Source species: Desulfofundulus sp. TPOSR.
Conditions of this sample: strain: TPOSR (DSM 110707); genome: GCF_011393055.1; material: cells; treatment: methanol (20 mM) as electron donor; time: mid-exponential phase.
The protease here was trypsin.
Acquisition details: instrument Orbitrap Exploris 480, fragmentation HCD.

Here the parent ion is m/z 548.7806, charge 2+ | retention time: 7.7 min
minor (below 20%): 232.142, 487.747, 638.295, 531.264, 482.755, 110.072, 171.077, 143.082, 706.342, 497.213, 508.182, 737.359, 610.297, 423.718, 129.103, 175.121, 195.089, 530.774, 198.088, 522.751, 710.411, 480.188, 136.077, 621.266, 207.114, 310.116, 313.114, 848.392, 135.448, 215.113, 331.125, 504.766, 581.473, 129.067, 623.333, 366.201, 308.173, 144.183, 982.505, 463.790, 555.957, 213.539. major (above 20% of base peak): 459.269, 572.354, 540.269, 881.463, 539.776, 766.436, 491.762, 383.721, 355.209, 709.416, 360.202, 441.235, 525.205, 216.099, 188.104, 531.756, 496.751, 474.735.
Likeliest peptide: NTDGHIVQGR
Posterior probability: 0.99
Modifications: none
Formula: C44H73N17O16
Calculated mass: 1095.5421 Da
Precursor error: +4.1 ppm
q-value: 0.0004
From protein: DUF4007 domain-containing protein (SAMN02745219_01081, A0A1M6E0V2)
Protein positions: 7-16
Peptide ends: one end was not made by the enzyme
Fragment annotation:
ion	m/z
y1	175.121
y2	232.142
y3	360.202
y4	459.269
y5	572.354
y6	709.416
y6^2	355.209
y7	766.436
y7^2	383.721
y8	881.463
y8^2	441.235
y9	982.505
y9^2	491.762
b2	216.099
b3	331.125
b5	525.205
b6	638.295
b7	737.359
y2-NH3	215.113
y9-H2O^2	482.755
b2-H2O	198.088
b3-H2O	313.114
b5-NH3	508.182
b6-NH3	621.266
b8-NH3	848.392
a2	188.104
a5	497.213
a6	610.297
precursor-H2O^2	539.776
precursor-NH3^2	540.269
internal GH	195.089
internal GHI	308.173
internal DGH	310.116
imm H	110.072